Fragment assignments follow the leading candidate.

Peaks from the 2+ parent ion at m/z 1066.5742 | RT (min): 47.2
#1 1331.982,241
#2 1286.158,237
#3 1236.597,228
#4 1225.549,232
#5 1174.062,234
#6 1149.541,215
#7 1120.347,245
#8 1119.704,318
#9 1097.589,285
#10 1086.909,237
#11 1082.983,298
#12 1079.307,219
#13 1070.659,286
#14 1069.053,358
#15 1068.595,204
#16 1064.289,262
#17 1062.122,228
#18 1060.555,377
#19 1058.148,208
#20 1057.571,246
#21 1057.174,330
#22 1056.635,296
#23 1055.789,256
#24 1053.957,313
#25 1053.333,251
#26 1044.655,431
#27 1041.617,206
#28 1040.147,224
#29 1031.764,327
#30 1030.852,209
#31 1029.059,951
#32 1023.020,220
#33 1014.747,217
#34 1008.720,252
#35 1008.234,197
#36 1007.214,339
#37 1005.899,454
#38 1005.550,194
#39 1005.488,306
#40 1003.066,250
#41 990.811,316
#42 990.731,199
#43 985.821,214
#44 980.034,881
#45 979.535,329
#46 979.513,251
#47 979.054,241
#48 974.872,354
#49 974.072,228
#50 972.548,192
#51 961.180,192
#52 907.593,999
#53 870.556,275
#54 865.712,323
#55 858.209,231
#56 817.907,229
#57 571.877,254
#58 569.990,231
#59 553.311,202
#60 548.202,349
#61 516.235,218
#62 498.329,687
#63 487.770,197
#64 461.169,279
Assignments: b4 461.169; y5 498.329; b5 548.202; b15²⁺ 817.907; y9 907.593; b19²⁺ 1029.059; y10 1044.655; parent-H2O²⁺ 1057.571; b11 1225.549
Proposed sequence: [Acetyl]-ATDMSQGELIHPKALPLIVG [highly likely]
Chemical formula: C95H158N24O29S
Error: -0.4 ppm
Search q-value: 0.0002
Protein match: Heterochromatin protein 1-binding protein 3 (Hp1bp3, Q3TEA8)
Taxon: Mus musculus
Measured neutral mass: 2131.134 Da
Residues whose order the peaks leave open: A1-M4, Q6-I10, P12-L15, P16-V19

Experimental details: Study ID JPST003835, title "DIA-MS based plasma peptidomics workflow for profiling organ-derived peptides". organism=Mus musculus. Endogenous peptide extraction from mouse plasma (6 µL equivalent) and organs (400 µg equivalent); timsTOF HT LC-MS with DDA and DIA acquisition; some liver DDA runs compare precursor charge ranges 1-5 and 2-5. Conditions of this sample: material: liver; extract: endogenous peptide extract. Measurement was carried out with no protease digestion. Instrument used: timsTOF HT.